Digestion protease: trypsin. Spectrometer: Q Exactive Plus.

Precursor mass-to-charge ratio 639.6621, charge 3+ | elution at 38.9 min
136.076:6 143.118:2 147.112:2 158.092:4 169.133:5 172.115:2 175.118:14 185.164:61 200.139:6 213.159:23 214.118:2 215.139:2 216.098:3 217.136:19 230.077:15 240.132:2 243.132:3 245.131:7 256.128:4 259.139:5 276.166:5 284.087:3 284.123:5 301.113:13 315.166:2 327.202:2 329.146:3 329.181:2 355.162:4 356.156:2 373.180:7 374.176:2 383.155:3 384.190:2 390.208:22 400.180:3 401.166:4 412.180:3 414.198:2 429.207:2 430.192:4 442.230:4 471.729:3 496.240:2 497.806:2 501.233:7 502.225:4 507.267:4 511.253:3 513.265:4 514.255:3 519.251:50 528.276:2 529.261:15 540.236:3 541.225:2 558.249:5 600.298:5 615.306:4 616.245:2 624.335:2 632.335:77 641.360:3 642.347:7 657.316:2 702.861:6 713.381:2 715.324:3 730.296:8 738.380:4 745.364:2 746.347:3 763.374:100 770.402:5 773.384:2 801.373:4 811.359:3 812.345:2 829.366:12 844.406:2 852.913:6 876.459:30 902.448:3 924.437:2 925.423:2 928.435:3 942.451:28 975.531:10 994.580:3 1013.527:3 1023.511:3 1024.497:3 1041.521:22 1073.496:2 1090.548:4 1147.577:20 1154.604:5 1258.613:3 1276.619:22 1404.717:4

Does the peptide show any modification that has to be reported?
No reportable modification.

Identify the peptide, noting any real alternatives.
IVNDAKEGDVIMLENTR
Confidence: 0.99

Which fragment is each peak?
158.092: y1-NH3, 175.118: y1, 185.164: a2, 200.139: int. AK, 213.159: b2, 214.118: int. VN, 215.139: int. LE-CO, 216.098: int. NT, 217.136: int. IM-CO, 230.077: int. ND, 243.132: int. LE, 245.131: int. IM, 259.139: y2-NH3, 276.166: y2, 301.113: int. NDA, 315.166: int. DAK, 327.202: b3, 329.146: int. VND, 329.181: int. AKE, 373.180: y3-NH3, 374.176: int. MLE, 390.208: y3, 400.180: int. VNDA, 401.166: int. EGDV, 429.207: int. NDAK, 430.192: int. KEGD, 442.230: b4, 471.729: b9²⁺, 496.240: b5-NH3, 502.225: y4-NH3, 513.265: b5, 519.251: y4, 615.306: y5-NH3, 624.335: b6-NH3, 632.335: y5, 641.360: b6, 702.861: y12²⁺, 738.380: y13²⁺, 745.364: y6-H2O, 746.347: y6-NH3, 763.374: y6, 770.402: b7, 844.406: y15-NH3²⁺, 852.913: y15²⁺, 876.459: y7, 902.448: y16²⁺, 924.437: b9-H2O, 925.423: b9-NH3, 942.451: b9, 975.531: y8, 1013.527: a10, 1023.511: b10-H2O, 1024.497: b10-NH3, 1041.521: b10, 1090.548: y9, 1147.577: y10, 1154.604: b11, 1258.613: y11-H2O, 1276.619: y11, 1404.717: y12

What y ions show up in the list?
y1, y2, y3, y4, y5, y6, y7, y8, y9, y10, y11, y12, y13, y15 and y16.